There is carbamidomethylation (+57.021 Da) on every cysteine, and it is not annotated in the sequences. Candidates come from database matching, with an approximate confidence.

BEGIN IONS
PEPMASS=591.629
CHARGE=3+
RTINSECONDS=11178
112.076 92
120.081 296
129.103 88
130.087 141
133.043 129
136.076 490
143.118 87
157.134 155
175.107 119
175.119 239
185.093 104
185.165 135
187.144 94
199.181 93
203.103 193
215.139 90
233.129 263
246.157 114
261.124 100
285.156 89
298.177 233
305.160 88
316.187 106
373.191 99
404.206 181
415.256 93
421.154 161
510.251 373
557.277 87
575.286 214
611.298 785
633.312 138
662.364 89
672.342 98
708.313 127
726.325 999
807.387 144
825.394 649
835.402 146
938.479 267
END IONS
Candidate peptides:
#1 TTLVCPYLVDTGMFR	99%
Modifications: only the fixed ones
Calculated monoisotopic mass: 1771.8637 Da
Share of listed intensity explained: 83%
From protein: Retinol dehydrogenase 10 (RDH10, Q8IZV5)
Position in protein: 238-252
Protein's organism: Homo sapiens
Observed mass: 1771.865 Da
Order not shown by the fragments: G12-F14
Identified fragments:
ion	m/z
y1	175.119
y4	510.251
y5	611.298
y6	726.325
y7	825.394
y8	938.479
b2	203.103
b3	316.187
b4	415.256
b5	575.286
b6	672.342
b7	835.402
y2-NH3	305.160
y6-H2O	708.313
y7-H2O	807.387
b2-H2O	185.093
b3-H2O	298.177
b5-H2O	557.277
a2	175.107
internal-TL-CO	187.144
internal-TL	215.139
internal-PY-CO	233.129
internal-PY	261.124
internal-LVC	373.191
internal-CPY	421.154
Imm-F	120.081
Imm-C(cam)	133.043
Imm-Y	136.076

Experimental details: The sample is from Homo sapiens. Experimental condition: material: colorectal tissue, microdissected cells (FFPE); clinical group: adenoma. Proteolysis: trypsin. The fragmentation method was HCD.